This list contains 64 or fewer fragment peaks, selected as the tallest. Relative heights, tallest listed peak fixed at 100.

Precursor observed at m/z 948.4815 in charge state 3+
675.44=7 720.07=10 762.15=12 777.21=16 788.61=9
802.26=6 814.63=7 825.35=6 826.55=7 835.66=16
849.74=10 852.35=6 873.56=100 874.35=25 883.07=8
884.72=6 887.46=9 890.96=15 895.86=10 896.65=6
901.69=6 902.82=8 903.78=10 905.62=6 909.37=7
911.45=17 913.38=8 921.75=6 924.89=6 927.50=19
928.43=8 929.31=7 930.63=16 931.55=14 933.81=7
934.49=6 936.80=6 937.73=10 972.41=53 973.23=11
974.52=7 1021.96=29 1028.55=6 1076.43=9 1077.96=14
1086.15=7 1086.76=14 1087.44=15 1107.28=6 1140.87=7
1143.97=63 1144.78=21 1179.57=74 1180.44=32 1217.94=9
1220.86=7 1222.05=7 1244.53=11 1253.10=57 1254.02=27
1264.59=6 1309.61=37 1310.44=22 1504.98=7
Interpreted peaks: [(720.07, "y12 2+"), (777.21, "y13 2+ +N"), (826.55, "y14 2+ +V"), (972.41, "y16 2+ +YQ"), (1021.96, "y17 2+ +V"), (1086.15, "y18 2+ +E"), (1143.97, "y19 2+ +D"), (1179.57, "y20 2+ +A"), (835.66, "y21 3+ +M[+15.9949]"), (1309.61, "y22 2+ +L"), (802.26, "b7"), (1220.86, "b20 2+"), (873.56, "y22 3+ or a8")]
Interpretation: LLLM[+15.9949]ADEVYQVNVYQDERPFVSAK
Certainty: firm, 99%
Mods: oxidation on M4
Monoisotopic mass: 2842.4211 Da
Mass error: +0.5 ppm
Explained intensity: 42%
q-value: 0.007
Organism: Selaginella moellendorffii
Neutral mass: 2842.423 Da
Stretches of unproven order: Y9-Q10, V13-F20, V21-K24

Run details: The sample material stems from Selaginella moellendorffii. Sample details: run type: fraction series; material: green tissue; extract: native protein extract, size exclusion chromatography; fraction: SEC fraction 33. Protease: trypsin. Analysis was carried out on Orbitrap Fusion Lumos. The fragment scans are low resolution (about ±0.5 m/z).